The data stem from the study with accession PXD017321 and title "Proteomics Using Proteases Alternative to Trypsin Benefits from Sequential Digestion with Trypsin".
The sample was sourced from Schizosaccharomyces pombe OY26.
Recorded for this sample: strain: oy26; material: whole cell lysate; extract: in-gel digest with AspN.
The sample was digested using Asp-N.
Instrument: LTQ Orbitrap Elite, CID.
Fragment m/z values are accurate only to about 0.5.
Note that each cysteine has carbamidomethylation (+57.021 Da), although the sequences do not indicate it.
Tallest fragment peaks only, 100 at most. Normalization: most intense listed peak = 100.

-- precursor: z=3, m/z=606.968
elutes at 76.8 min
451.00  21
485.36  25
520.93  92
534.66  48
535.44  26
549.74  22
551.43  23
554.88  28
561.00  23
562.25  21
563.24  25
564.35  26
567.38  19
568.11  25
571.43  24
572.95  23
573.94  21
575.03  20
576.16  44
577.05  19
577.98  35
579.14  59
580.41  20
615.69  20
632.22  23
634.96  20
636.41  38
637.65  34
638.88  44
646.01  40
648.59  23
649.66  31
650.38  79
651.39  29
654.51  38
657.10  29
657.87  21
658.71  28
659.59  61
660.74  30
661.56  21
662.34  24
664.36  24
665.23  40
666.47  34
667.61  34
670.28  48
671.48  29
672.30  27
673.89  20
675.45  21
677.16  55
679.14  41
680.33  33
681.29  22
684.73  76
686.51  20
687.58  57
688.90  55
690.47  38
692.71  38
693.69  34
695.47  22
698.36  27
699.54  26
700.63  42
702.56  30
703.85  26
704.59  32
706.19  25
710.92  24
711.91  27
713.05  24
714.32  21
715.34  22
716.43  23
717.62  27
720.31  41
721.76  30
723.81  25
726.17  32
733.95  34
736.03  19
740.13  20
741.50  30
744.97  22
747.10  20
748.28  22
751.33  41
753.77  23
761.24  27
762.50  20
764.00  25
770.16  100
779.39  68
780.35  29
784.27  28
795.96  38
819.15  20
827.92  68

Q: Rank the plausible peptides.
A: DLLKNAEANAEAKGLDM[+15.9949] (confidence 0.99)

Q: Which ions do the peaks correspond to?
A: b10++ = 520.93; y5 = 579.14; y6 = 650.38; y6 13C = 651.39; y13++ = 675.45; b15++ = 770.16; y7 = 779.39; y7 13C = 780.35; y15++ = 795.96